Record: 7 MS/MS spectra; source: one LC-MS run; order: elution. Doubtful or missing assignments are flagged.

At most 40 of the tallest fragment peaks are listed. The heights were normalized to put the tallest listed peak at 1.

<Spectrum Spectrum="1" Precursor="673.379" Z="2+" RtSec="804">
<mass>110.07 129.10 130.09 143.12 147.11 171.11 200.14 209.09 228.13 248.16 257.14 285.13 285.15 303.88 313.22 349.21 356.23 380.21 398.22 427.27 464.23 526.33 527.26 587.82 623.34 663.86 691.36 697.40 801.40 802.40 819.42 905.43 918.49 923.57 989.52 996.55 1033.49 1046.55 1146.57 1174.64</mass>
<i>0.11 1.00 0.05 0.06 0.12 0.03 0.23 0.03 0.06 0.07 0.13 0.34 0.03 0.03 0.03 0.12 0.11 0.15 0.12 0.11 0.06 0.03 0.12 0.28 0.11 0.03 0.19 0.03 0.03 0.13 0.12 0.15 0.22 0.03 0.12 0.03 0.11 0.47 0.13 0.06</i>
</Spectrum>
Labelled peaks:
y(1)-H2O	129.10
y(1)-NH3	130.09
a(2)	143.12
y(1)	147.11
b(2)	171.11
internal AK	200.14
internal VQ	228.13
y(2)	248.16
internal VQG	285.15
y(3)	349.21
b(4)	356.23
b(5)	427.27
y(4)	464.23
b(6)	526.33
y(12)++	587.82
y(13)++	623.34
y(7)	691.36
y(8)-H2O	801.40
y(8)-NH3	802.40
y(8)	819.42
y(9)	918.49
y(10)	989.52
b(11)	996.55
y(11)	1046.55
y(12)	1174.64
Shortlist:
* VAKGAVQGGLDTTK as its M+1 isotope | 99%
PTMs: none | Molecular formula: C57H101N17O20 | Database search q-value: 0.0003 | Order not fixed by the main ion series: G8-L10

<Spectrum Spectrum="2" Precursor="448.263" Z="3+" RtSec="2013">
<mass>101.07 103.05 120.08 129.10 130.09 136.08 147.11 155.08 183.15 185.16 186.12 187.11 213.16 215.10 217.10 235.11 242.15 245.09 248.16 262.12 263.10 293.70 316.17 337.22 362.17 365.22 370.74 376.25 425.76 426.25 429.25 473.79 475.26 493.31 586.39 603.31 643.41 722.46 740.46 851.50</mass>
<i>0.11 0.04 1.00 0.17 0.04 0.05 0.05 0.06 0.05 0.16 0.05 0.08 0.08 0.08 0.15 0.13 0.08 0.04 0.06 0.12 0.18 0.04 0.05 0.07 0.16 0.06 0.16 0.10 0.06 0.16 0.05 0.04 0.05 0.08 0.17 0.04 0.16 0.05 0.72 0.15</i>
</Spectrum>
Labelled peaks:
Imm-Q	101.07
Imm-F	120.08
y(1)-H2O	129.10
y(1)-NH3	130.09
y(1)	147.11
internal PG	155.08
internal VI-CO	185.16
internal N[Deamidated]V-CO	187.11
internal VI	213.16
internal N[Deamidated]V	215.10
a(2)	235.11
internal IQ	242.15
b(2)-H2O	245.09
y(2)	248.16
b(2)	263.10
y(5)++	293.70
b(3)	362.17
internal PGPI	365.22
y(7)++	370.74
y(3)	376.25
y(8)-H2O++	425.76
y(8)-NH3++	426.25
b(4)	475.26
internal PGPIK	493.31
y(5)	586.39
b(5)	603.31
y(6)	643.41
y(7)-H2O	722.46
y(7)	740.46
y(8)-NH3	851.50
Shortlist:
* FN[Deamidated]VIQPGPIKTK | 90%
PTMs: deamidation on N2 | Molecular formula: C63H103N15O17 | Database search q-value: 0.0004 | Order not fixed by the main ion series: F1-N2, P8-I9

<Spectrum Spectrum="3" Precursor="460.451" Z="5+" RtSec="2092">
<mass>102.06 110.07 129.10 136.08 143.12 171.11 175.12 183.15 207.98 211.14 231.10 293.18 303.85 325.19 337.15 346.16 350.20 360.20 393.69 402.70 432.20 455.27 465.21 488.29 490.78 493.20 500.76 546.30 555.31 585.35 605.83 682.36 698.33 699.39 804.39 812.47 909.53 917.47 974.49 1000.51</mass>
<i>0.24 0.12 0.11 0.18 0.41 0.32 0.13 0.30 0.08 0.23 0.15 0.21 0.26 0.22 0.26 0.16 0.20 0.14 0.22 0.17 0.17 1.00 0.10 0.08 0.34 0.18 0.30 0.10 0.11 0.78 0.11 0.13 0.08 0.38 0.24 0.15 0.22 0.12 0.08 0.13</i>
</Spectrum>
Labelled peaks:
Imm-E	102.06
Imm-H	110.07
a(2)	143.12
b(2)	171.11
y(1)	175.12
internal PL-CO	183.15
internal PL	211.14
internal TE	231.10
y(5)++	293.18
y(8)+++	303.85
internal PLN	325.19
y(6)++	350.20
y(3)	360.20
y(8)++	455.27
internal EHPT	465.21
y(4)	488.29
y(9)++	490.78
internal PEEH	493.20
y(10)-H2O++	546.30
y(10)++	555.31
y(5)	585.35
y(11)++	605.83
y(6)-NH3	682.36
y(6)	699.39
y(7)	812.47
y(8)	909.53
b(9)	974.49
Shortlist:
* VAPEEHPTLLTEAPLNPKANR as its M+1 isotope | 99%
PTMs: none | Molecular formula: C101H165N29O32 | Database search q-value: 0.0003 | Order not fixed by the main ion series: V1-A2, P3-L9, A19-N20

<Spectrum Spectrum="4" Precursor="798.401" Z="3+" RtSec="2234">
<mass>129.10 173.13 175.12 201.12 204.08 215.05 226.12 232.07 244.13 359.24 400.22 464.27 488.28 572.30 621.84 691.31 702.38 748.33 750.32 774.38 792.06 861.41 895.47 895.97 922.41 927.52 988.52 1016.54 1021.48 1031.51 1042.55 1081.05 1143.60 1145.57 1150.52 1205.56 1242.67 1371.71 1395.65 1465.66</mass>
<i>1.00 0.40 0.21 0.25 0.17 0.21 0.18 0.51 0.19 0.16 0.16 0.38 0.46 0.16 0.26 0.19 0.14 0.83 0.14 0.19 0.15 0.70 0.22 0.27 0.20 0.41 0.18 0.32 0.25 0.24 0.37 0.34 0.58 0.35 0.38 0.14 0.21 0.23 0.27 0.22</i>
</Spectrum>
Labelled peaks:
internal TV-CO	173.13
y(1)	175.12
internal TV	201.12
a(2)	204.08
b(2)	232.07
internal DK	244.13
y(3)	359.24
y(7)++	400.22
y(8)++	464.27
y(4)	488.28
y(10)++	572.30
y(11)++	621.84
y(6)	702.38
b(7)	750.32
y(21)+++	774.38
prec-H2O+++	792.06
y(16)++	895.47
y(16)++ isotope	895.97
b(9)	922.41
y(8)	927.52
y(19)++	1016.54
b(10)	1021.48
y(9)	1042.55
y(20)++	1081.05
y(10)	1143.60
b(11)	1150.52
y(11)	1242.67
y(12)	1371.71
b(14)	1465.66
Shortlist:
* AC[Carbamidomethyl]EGGKFATVEVTDKPVDEALR as its M+1 isotope | 99%
PTMs: carbamidomethylation on C2 | Molecular formula: C102H166N28O36S | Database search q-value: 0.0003 | Order not fixed by the main ion series: G4-K6, A8-T9, V17-D18, A20-L21

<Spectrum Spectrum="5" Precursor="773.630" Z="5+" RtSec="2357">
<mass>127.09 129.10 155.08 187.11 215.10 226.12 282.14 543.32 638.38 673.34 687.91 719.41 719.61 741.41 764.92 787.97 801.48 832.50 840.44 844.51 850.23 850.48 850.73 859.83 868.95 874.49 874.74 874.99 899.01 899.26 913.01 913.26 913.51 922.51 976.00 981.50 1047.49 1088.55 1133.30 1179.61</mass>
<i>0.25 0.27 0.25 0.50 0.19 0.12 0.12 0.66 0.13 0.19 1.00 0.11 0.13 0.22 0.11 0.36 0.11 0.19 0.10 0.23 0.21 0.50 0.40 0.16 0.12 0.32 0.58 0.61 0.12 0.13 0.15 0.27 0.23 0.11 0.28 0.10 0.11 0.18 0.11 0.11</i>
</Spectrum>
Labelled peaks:
a(2)	187.11
b(2)	215.10
internal PSP	282.14
y(5)	543.32
y(17)+++	638.38
y(12)++	687.91
y(14)++	787.97
y(15)++	844.51
y(8)	922.51
b(19)++	976.00
b(21)++	1088.55
y(31)+++	1133.30
b(23)-H2O++	1179.61
Shortlist:
* DVGPPPPVSKPSEPRPSPEPQISIPVKKEHIPGTLR as its M+1 isotope | 60%

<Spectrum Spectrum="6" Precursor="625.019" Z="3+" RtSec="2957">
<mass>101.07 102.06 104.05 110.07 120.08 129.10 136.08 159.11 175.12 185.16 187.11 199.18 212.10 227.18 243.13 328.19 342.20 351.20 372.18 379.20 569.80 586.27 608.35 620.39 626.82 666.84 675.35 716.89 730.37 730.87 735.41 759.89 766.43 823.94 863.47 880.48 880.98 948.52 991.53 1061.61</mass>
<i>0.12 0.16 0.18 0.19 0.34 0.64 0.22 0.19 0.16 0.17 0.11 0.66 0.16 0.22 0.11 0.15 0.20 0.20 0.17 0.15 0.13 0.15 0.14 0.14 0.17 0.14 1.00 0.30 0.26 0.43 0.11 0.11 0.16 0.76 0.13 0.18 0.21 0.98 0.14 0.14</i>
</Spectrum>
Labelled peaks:
Imm-E	102.06
y(1)-H2O	129.10
Imm-Y	136.08
a(2)	199.18
b(2)	227.18
internal LDV	328.19
b(3)	342.20
internal LEE	372.18
y(5)	608.35
y(12)++	716.89
y(13)++	766.43
y(14)++	823.94
y(15)++	880.48
y(15)++ isotope	880.98
y(8)	948.52
y(9)	1061.61
Shortlist:
* ILDVLEEIPKN[Deamidated]AAYRK | 90%
PTMs: deamidation on N11 | Molecular formula: C85H141N21O26 | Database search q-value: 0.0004 | Order not fixed by the main ion series: L5-E7, P9-N11, A12-K16

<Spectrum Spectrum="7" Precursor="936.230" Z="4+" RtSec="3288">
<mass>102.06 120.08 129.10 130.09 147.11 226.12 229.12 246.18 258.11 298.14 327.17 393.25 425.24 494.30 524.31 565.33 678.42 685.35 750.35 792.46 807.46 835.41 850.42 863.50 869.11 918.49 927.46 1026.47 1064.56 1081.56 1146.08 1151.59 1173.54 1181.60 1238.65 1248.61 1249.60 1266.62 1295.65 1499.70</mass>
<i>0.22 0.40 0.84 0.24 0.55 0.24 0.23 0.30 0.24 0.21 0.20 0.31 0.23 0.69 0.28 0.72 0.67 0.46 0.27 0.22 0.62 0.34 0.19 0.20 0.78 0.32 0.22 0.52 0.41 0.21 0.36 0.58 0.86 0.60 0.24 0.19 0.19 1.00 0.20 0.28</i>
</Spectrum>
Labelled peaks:
Imm-E	102.06
Imm-F	120.08
y(1)-H2O	129.10
y(1)-NH3	130.09
y(1)	147.11
internal PQ	226.12
internal VE	229.12
y(2)	246.18
internal EQ	258.11
internal PEA	298.14
internal PQT	327.17
y(3)	393.25
y(4)	494.30
y(5)	565.33
y(6)	678.42
b(7)	685.35
b(14)++	750.35
y(7)	807.46
y(8)-NH3	918.49
b(10)	1026.47
y(9)	1064.56
b(21)++	1081.56
b(22)++	1146.08
y(10)	1151.59
b(11)	1173.54
b(23)++	1181.60
y(11)-H2O	1248.61
y(11)-NH3	1249.60
y(11)	1266.62
b(25)++	1295.65
b(14)	1499.70
Shortlist:
* AKSTPEAPEDFPQTPLKGPAVEALDSEQEIATFVK as its M+1 isotope | 99%
PTMs: none | Molecular formula: C167H262N40O57 | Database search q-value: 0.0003 | Order not fixed by the main ion series: A1-A7, P8-D10, P12-T14, P15-V21, E27-Q28

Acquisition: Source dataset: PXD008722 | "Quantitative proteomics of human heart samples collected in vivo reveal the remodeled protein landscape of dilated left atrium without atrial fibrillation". Derived from Homo sapiens. Protease used: trypsin. Mass spectrometer Q Exactive, fragmentation HCD.